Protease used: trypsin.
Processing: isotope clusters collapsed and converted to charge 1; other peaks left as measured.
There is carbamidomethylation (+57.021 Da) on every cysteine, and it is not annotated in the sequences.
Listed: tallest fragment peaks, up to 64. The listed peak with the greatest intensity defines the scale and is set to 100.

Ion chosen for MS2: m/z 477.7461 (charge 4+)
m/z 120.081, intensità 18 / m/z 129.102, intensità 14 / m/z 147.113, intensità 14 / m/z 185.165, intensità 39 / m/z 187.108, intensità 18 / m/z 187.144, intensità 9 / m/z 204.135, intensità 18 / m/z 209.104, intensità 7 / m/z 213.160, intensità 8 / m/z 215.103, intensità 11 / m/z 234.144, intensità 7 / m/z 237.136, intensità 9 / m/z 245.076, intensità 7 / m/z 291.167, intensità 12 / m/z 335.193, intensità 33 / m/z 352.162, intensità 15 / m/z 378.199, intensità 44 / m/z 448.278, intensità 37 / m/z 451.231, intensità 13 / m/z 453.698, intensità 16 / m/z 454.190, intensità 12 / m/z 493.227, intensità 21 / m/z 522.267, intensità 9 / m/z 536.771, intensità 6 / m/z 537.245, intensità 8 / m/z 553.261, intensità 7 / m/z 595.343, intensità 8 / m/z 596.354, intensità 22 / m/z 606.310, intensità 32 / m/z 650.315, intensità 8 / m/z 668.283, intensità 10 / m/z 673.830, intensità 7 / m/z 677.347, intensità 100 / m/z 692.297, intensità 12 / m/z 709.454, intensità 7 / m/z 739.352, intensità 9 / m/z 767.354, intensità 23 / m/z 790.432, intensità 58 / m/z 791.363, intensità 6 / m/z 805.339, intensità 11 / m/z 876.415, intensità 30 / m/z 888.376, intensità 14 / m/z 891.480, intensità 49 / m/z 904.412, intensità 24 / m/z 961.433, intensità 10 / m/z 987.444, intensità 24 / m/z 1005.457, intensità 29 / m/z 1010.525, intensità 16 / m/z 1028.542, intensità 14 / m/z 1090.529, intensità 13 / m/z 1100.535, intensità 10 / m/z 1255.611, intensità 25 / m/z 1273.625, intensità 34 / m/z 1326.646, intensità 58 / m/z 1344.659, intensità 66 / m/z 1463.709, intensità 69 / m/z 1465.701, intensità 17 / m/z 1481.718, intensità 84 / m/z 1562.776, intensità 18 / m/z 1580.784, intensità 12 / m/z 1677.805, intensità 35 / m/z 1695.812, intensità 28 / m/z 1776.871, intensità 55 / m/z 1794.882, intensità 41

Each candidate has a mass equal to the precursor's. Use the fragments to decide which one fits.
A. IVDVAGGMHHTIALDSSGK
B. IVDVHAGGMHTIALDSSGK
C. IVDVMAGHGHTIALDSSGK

The answer is B. A count of matched b and y ions gives 15 for A, 17 for B and 15 for C.

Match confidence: 0.99
Ion assignments: y1 at 147.113, y2 at 204.135, y3 at 291.167, y4 at 378.199, y5 at 493.227, y6 at 606.310, y7 at 677.347, y8 at 790.432, y9 at 891.480, y10 at 1028.542, y13 at 1273.625, y14 at 1344.659, y15 at 1481.718, y16 at 1580.784, y17 at 1695.812, y18 at 1794.882, b2 at 213.160, y1-H2O at 129.102, y2-NH3 at 187.108, y10-H2O at 1010.525, y13-H2O at 1255.611, y14-H2O at 1326.646, y15-H2O at 1463.709, y16-H2O at 1562.776, y17-H2O at 1677.805, y18-H2O at 1776.871, b11-H2O at 1100.535, a2 at 185.165, internal-HA at 209.104, internal-VD at 215.103, internal-VH at 237.136, internal-DVH at 352.162, internal-VDVH at 451.231